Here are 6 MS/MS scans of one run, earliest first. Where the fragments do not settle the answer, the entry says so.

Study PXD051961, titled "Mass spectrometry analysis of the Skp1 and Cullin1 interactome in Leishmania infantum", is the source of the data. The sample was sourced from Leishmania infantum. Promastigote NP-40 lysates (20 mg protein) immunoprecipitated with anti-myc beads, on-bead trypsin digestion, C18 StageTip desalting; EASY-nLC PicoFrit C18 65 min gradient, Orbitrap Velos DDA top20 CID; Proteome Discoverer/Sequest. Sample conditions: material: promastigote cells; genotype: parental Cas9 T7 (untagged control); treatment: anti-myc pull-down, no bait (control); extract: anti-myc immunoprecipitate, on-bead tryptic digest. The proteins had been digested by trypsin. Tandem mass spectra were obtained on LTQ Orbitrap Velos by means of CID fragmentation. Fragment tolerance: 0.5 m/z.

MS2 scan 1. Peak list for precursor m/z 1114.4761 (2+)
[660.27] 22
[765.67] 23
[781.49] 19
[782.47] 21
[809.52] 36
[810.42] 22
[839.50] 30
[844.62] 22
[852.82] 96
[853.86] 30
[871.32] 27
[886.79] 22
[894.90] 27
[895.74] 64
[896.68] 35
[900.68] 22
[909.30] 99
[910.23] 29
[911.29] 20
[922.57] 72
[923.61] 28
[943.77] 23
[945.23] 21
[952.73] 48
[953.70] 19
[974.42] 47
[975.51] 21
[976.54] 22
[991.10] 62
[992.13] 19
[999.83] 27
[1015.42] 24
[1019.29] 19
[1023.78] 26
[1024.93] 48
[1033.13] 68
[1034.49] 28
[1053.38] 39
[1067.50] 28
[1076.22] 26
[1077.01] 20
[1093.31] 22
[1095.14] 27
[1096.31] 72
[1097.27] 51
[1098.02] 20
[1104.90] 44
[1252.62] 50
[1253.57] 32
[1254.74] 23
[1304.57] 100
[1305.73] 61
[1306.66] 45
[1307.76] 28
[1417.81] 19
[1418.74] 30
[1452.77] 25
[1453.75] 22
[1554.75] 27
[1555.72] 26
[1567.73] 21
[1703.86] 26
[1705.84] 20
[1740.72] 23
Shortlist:
  VEEEGQHITNDAEN(+0.98)HISC(+57.02)SG selected as M+1 [0.40]
  VEEEGQHITN(+0.98)DAENHISC(+57.02)SG selected as M+1 [0.40]
  VEEEGQ(+0.98)HITNDAENHISC(+57.02)SG selected as M+1 [0.10]
Assignments under the best match:
[660.27] 22 (y6)
[765.67] 23 (unknown)
[781.49] 19 (a7)
[782.47] 21 (unknown)
[809.52] 36 (b7)
[810.42] 22 (b7 isotope)
[839.50] 30 (unknown)
[844.62] 22 (unknown)
[852.82] 96 (unknown)
[853.86] 30 (unknown)
[871.32] 27 (unknown)
[886.79] 22 (unknown)
[894.90] 27 (unknown)
[895.74] 64 (unknown)
[896.68] 35 (unknown)
[900.68] 22 (unknown)
[909.30] 99 (unknown)
[910.23] 29 (unknown)
[911.29] 20 (unknown)
[922.57] 72 (b8)
[923.61] 28 (b8 isotope)
[943.77] 23 (unknown)
[945.23] 21 (unknown)
[952.73] 48 (unknown)
[953.70] 19 (unknown)
[974.42] 47 (unknown)
[975.51] 21 (y9)
[976.54] 22 (unknown)
[991.10] 62 (unknown)
[992.13] 19 (unknown)
[999.83] 27 (unknown)
[1015.42] 24 (unknown)
[1019.29] 19 (unknown)
[1023.78] 26 (unknown)
[1024.93] 48 (unknown)
[1033.13] 68 (b18(2+))
[1034.49] 28 (unknown)
[1053.38] 39 (unknown)
[1067.50] 28 (unknown)
[1076.22] 26 (unknown)
[1077.01] 20 (unknown)
[1093.31] 22 (unknown)
[1095.14] 27 (unknown)
[1096.31] 72 (unknown)
[1097.27] 51 (unknown)
[1098.02] 20 (unknown)
[1104.90] 44 (precursor-18(2+))
[1252.62] 50 (b11)
[1253.57] 32 (b11 isotope)
[1254.74] 23 (unknown)
[1304.57] 100 (unknown)
[1305.73] 61 (unknown)
[1306.66] 45 (unknown)
[1307.76] 28 (unknown)
[1417.81] 19 (unknown)
[1418.74] 30 (y13)
[1452.77] 25 (b13)
[1453.75] 22 (b13 isotope)
[1554.75] 27 (unknown)
[1555.72] 26 (unknown)
[1567.73] 21 (b14)
[1703.86] 26 (unknown)
[1705.84] 20 (unknown)
[1740.72] 23 (y16)

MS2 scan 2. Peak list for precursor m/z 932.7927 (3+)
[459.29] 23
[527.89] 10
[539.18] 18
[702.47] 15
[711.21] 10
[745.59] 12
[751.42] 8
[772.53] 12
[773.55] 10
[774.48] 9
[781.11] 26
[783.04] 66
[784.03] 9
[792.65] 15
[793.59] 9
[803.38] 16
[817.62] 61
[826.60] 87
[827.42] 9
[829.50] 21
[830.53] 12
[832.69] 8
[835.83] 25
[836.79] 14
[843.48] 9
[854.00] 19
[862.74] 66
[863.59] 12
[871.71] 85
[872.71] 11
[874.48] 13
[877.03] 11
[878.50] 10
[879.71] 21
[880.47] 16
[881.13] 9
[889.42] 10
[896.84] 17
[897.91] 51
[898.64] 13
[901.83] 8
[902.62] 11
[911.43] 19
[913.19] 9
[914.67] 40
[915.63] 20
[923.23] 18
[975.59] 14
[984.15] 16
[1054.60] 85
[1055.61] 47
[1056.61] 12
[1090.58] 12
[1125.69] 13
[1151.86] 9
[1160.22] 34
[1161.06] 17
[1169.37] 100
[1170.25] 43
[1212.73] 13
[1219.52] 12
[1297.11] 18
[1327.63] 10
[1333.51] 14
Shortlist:
  GAPSPSSASHSALQAAYSAPQPSSVPSAGK selected as M+1 [0.70]
  GAPSPSSASHSALQ(+0.98)AAYSAPQPSSVPSAGK [0.20]
Assignments under the best match:
[459.29] 23 (y5)
[527.89] 10 (y11(2+))
[539.18] 18 (unknown)
[702.47] 15 (unknown)
[711.21] 10 (b16(2+))
[745.59] 12 (unknown)
[751.42] 8 (unknown)
[772.53] 12 (unknown)
[773.55] 10 (unknown)
[774.48] 9 (unknown)
[781.11] 26 (unknown)
[783.04] 66 (unknown)
[784.03] 9 (unknown)
[792.65] 15 (b17(2+))
[793.59] 9 (unknown)
[803.38] 16 (unknown)
[817.62] 61 (unknown)
[826.60] 87 (unknown)
[827.42] 9 (unknown)
[829.50] 21 (y9)
[830.53] 12 (y9 isotope)
[832.69] 8 (unknown)
[835.83] 25 (b18(2+))
[836.79] 14 (unknown)
[843.48] 9 (unknown)
[854.00] 19 (unknown)
[862.74] 66 (b19-18(2+))
[863.59] 12 (unknown)
[871.71] 85 (b19(2+))
[872.71] 11 (unknown)
[874.48] 13 (unknown)
[877.03] 11 (unknown)
[878.50] 10 (unknown)
[879.71] 21 (unknown)
[880.47] 16 (unknown)
[881.13] 9 (unknown)
[889.42] 10 (unknown)
[896.84] 17 (unknown)
[897.91] 51 (unknown)
[898.64] 13 (unknown)
[901.83] 8 (unknown)
[902.62] 11 (unknown)
[911.43] 19 (unknown)
[913.19] 9 (unknown)
[914.67] 40 (unknown)
[915.63] 20 (unknown)
[923.23] 18 (unknown)
[975.59] 14 (unknown)
[984.15] 16 (b21(2+))
[1054.60] 85 (y11)
[1055.61] 47 (y11 isotope)
[1056.61] 12 (unknown)
[1090.58] 12 (unknown)
[1125.69] 13 (y12)
[1151.86] 9 (unknown)
[1160.22] 34 (b25-18(2+))
[1161.06] 17 (unknown)
[1169.37] 100 (b25(2+))
[1170.25] 43 (unknown)
[1212.73] 13 (y13)
[1219.52] 12 (unknown)
[1297.11] 18 (unknown)
[1327.63] 10 (unknown)
[1333.51] 14 (unknown)

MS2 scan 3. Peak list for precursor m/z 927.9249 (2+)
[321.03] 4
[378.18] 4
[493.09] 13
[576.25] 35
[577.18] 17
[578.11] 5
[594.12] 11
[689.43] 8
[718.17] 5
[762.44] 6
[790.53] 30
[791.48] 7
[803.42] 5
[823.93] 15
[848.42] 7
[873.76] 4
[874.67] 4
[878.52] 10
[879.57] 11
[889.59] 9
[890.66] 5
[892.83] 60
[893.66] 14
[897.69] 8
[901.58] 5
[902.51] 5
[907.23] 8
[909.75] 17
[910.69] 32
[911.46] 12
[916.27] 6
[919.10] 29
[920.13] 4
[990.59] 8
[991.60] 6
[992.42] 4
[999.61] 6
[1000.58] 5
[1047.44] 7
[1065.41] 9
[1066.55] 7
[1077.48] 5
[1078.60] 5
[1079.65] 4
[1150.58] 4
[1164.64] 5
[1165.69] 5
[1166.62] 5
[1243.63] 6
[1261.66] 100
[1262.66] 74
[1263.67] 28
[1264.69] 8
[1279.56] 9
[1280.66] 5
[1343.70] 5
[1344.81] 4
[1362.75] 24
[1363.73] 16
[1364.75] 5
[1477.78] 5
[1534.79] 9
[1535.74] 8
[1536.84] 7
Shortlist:
  C(+57.02)C(+57.02)GDTPSSTVTLGC(+57.02)LVK [0.99]
PTMs: carbamidomethylation on C1, carbamidomethylation on C2 and carbamidomethylation on C14; Monoisotopic mass: 1853.8322 Da; Termini: one end was not made by the enzyme
Assignments:
[321.03] 4 (b2)
[378.18] 4 (b3)
[493.09] 13 (b4)
[576.25] 35 (y5)
[577.18] 17 (y5 isotope)
[578.11] 5 (unknown)
[594.12] 11 (b5)
[689.43] 8 (y6)
[718.17] 5 (unknown)
[762.44] 6 (unknown)
[790.53] 30 (y7)
[791.48] 7 (y7 isotope)
[803.42] 5 (unknown)
[823.93] 15 (unknown)
[848.42] 7 (unknown)
[873.76] 4 (unknown)
[874.67] 4 (unknown)
[878.52] 10 (unknown)
[879.57] 11 (unknown)
[889.59] 9 (y8)
[890.66] 5 (y8 isotope)
[892.83] 60 (unknown)
[893.66] 14 (unknown)
[897.69] 8 (unknown)
[901.58] 5 (unknown)
[902.51] 5 (unknown)
[907.23] 8 (unknown)
[909.75] 17 (unknown)
[910.69] 32 (unknown)
[911.46] 12 (unknown)
[916.27] 6 (unknown)
[919.10] 29 (precursor-18(2+))
[920.13] 4 (unknown)
[990.59] 8 (y9)
[991.60] 6 (y9 isotope)
[992.42] 4 (unknown)
[999.61] 6 (unknown)
[1000.58] 5 (unknown)
[1047.44] 7 (b10-18)
[1065.41] 9 (b10)
[1066.55] 7 (b10 isotope)
[1077.48] 5 (y10)
[1078.60] 5 (unknown)
[1079.65] 4 (unknown)
[1150.58] 4 (unknown)
[1164.64] 5 (y11)
[1165.69] 5 (unknown)
[1166.62] 5 (unknown)
[1243.63] 6 (y12-18)
[1261.66] 100 (y12)
[1262.66] 74 (y12 isotope)
[1263.67] 28 (unknown)
[1264.69] 8 (unknown)
[1279.56] 9 (b12)
[1280.66] 5 (b12 isotope)
[1343.70] 5 (unknown)
[1344.81] 4 (unknown)
[1362.75] 24 (y13)
[1363.73] 16 (y13 isotope)
[1364.75] 5 (unknown)
[1477.78] 5 (y14)
[1534.79] 9 (y15)
[1535.74] 8 (y15 isotope)
[1536.84] 7 (unknown)

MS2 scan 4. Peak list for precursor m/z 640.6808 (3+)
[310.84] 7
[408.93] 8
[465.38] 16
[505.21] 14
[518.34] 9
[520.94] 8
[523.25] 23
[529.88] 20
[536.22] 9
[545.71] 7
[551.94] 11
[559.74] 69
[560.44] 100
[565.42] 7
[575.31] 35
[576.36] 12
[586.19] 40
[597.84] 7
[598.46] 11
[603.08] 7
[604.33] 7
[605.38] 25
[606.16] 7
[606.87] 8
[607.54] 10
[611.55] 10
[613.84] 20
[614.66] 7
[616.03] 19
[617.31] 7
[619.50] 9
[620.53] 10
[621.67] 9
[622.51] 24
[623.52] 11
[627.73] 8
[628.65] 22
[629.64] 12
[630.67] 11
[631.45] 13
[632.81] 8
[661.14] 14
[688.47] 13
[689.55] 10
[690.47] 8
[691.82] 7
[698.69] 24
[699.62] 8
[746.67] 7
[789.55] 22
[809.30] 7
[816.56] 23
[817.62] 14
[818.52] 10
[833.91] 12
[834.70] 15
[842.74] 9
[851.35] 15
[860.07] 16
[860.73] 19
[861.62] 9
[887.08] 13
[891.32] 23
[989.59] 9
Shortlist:
  HNASLPPVLEATLGYHAK selected as M+2 [0.99]
PTMs: none; Monoisotopic mass: 1917.0108 Da
Assignments:
[310.84] 7 (b6(2+))
[408.93] 8 (b8(2+))
[465.38] 16 (b9(2+))
[505.21] 14 (unknown)
[518.34] 9 (y4)
[520.94] 8 (unknown)
[523.25] 23 (b5)
[529.88] 20 (b10(2+))
[536.22] 9 (unknown)
[545.71] 7 (unknown)
[551.94] 11 (y10(2+))
[559.74] 69 (unknown)
[560.44] 100 (unknown)
[565.42] 7 (b11(2+))
[575.31] 35 (y5)
[576.36] 12 (y5 isotope)
[586.19] 40 (unknown)
[597.84] 7 (unknown)
[598.46] 11 (unknown)
[603.08] 7 (unknown)
[604.33] 7 (unknown)
[605.38] 25 (unknown)
[606.16] 7 (unknown)
[606.87] 8 (b12-18(2+))
[607.54] 10 (unknown)
[611.55] 10 (unknown)
[613.84] 20 (unknown)
[614.66] 7 (unknown)
[616.03] 19 (b12(2+))
[617.31] 7 (unknown)
[619.50] 9 (unknown)
[620.53] 10 (b6)
[621.67] 9 (unknown)
[622.51] 24 (unknown)
[623.52] 11 (unknown)
[627.73] 8 (unknown)
[628.65] 22 (unknown)
[629.64] 12 (unknown)
[630.67] 11 (unknown)
[631.45] 13 (unknown)
[632.81] 8 (unknown)
[661.14] 14 (unknown)
[688.47] 13 (y6)
[689.55] 10 (unknown)
[690.47] 8 (unknown)
[691.82] 7 (unknown)
[698.69] 24 (y13(2+))
[699.62] 8 (unknown)
[746.67] 7 (unknown)
[789.55] 22 (y7)
[809.30] 7 (unknown)
[816.56] 23 (b8)
[817.62] 14 (b8 isotope)
[818.52] 10 (unknown)
[833.91] 12 (y16(2+))
[834.70] 15 (unknown)
[842.74] 9 (unknown)
[851.35] 15 (b16(2+))
[860.07] 16 (unknown)
[860.73] 19 (unknown)
[861.62] 9 (unknown)
[887.08] 13 (unknown)
[891.32] 23 (y17(2+))
[989.59] 9 (y9)

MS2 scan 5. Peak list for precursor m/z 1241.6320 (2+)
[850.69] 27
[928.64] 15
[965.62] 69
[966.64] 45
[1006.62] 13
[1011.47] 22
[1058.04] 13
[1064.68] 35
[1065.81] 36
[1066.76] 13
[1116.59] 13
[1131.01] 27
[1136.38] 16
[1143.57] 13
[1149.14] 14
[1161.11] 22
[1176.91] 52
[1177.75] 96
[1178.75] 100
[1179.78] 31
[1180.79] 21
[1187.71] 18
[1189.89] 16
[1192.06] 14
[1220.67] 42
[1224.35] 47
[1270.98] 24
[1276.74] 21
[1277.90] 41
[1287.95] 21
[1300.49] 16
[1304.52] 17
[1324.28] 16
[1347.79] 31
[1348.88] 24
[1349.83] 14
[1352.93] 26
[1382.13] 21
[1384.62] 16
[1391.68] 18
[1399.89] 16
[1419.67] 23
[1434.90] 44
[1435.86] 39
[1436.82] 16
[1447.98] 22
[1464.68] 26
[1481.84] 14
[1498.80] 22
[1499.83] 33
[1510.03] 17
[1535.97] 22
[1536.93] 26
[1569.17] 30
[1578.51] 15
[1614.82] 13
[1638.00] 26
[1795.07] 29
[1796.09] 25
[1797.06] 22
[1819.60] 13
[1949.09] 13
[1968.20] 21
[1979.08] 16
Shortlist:
  TNDLAGDGTTTSAVLVDSIFGEGLK selected as M+1 [0.90]
PTMs: none; Monoisotopic mass: 2480.2282 Da
Assignments:
[850.69] 27 (y8)
[928.64] 15 (unknown)
[965.62] 69 (y9)
[966.64] 45 (y9 isotope)
[1006.62] 13 (unknown)
[1011.47] 22 (unknown)
[1058.04] 13 (unknown)
[1064.68] 35 (y10)
[1065.81] 36 (unknown)
[1066.76] 13 (unknown)
[1116.59] 13 (b12-18)
[1131.01] 27 (unknown)
[1136.38] 16 (unknown)
[1143.57] 13 (unknown)
[1149.14] 14 (unknown)
[1161.11] 22 (unknown)
[1176.91] 52 (unknown)
[1177.75] 96 (y11)
[1178.75] 100 (unknown)
[1179.78] 31 (unknown)
[1180.79] 21 (unknown)
[1187.71] 18 (b13-18)
[1189.89] 16 (unknown)
[1192.06] 14 (unknown)
[1220.67] 42 (unknown)
[1224.35] 47 (unknown)
[1270.98] 24 (unknown)
[1276.74] 21 (y12)
[1277.90] 41 (unknown)
[1287.95] 21 (unknown)
[1300.49] 16 (unknown)
[1304.52] 17 (unknown)
[1324.28] 16 (unknown)
[1347.79] 31 (y13)
[1348.88] 24 (y13 isotope)
[1349.83] 14 (unknown)
[1352.93] 26 (unknown)
[1382.13] 21 (unknown)
[1384.62] 16 (unknown)
[1391.68] 18 (unknown)
[1399.89] 16 (unknown)
[1419.67] 23 (unknown)
[1434.90] 44 (y14)
[1435.86] 39 (y14 isotope)
[1436.82] 16 (unknown)
[1447.98] 22 (unknown)
[1464.68] 26 (unknown)
[1481.84] 14 (unknown)
[1498.80] 22 (b16-18)
[1499.83] 33 (b16-17)
[1510.03] 17 (unknown)
[1535.97] 22 (y15)
[1536.93] 26 (y15 isotope)
[1569.17] 30 (unknown)
[1578.51] 15 (unknown)
[1614.82] 13 (b17-17)
[1638.00] 26 (unknown)
[1795.07] 29 (y18)
[1796.09] 25 (y18 isotope)
[1797.06] 22 (unknown)
[1819.60] 13 (unknown)
[1949.09] 13 (y20-18)
[1968.20] 21 (unknown)
[1979.08] 16 (b20)

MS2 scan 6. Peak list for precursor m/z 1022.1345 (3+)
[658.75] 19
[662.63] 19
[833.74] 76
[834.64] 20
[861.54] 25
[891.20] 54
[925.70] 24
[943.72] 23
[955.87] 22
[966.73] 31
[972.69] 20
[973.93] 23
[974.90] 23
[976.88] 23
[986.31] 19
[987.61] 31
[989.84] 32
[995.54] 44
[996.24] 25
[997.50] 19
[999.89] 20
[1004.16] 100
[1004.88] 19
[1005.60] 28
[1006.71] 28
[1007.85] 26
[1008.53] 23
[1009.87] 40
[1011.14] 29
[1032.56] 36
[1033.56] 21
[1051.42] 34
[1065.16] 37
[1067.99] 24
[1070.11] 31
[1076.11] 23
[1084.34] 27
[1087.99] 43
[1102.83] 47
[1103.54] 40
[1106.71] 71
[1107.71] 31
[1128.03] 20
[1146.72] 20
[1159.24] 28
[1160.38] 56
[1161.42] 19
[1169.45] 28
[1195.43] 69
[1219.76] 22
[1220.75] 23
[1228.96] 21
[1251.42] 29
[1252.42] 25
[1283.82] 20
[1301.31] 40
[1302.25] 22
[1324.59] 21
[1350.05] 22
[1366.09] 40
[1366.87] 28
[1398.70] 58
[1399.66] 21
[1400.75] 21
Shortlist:
  FWEVIADEHGVDPTGSYQ(+0.98)GDSDLQLER [0.65]
  FWEVIADEHGVDPTGSYQGDSDLQ(+0.98)LER [0.25]
Assignments under the best match:
[658.75] 19 (unknown)
[662.63] 19 (unknown)
[833.74] 76 (y15(2+))
[834.64] 20 (unknown)
[861.54] 25 (b7)
[891.20] 54 (y16(2+))
[925.70] 24 (unknown)
[943.72] 23 (unknown)
[955.87] 22 (unknown)
[966.73] 31 (unknown)
[972.69] 20 (unknown)
[973.93] 23 (unknown)
[974.90] 23 (unknown)
[976.88] 23 (unknown)
[986.31] 19 (unknown)
[987.61] 31 (unknown)
[989.84] 32 (unknown)
[995.54] 44 (unknown)
[996.24] 25 (unknown)
[997.50] 19 (unknown)
[999.89] 20 (unknown)
[1004.16] 100 (unknown)
[1004.88] 19 (unknown)
[1005.60] 28 (unknown)
[1006.71] 28 (unknown)
[1007.85] 26 (unknown)
[1008.53] 23 (unknown)
[1009.87] 40 (unknown)
[1011.14] 29 (unknown)
[1032.56] 36 (y9)
[1033.56] 21 (y9 isotope)
[1051.42] 34 (unknown)
[1065.16] 37 (unknown)
[1067.99] 24 (unknown)
[1070.11] 31 (unknown)
[1076.11] 23 (unknown)
[1084.34] 27 (unknown)
[1087.99] 43 (unknown)
[1102.83] 47 (y20(2+) or b20(2+))
[1103.54] 40 (unknown)
[1106.71] 71 (unknown)
[1107.71] 31 (unknown)
[1128.03] 20 (unknown)
[1146.72] 20 (b21(2+))
[1159.24] 28 (unknown)
[1160.38] 56 (y21(2+))
[1161.42] 19 (unknown)
[1169.45] 28 (unknown)
[1195.43] 69 (y22(2+))
[1219.76] 22 (unknown)
[1220.75] 23 (unknown)
[1228.96] 21 (unknown)
[1251.42] 29 (unknown)
[1252.42] 25 (unknown)
[1283.82] 20 (unknown)
[1301.31] 40 (unknown)
[1302.25] 22 (unknown)
[1324.59] 21 (y11 or b24(2+))
[1350.05] 22 (unknown)
[1366.09] 40 (y25(2+))
[1366.87] 28 (unknown)
[1398.70] 58 (b12)
[1399.66] 21 (b12 isotope)
[1400.75] 21 (unknown)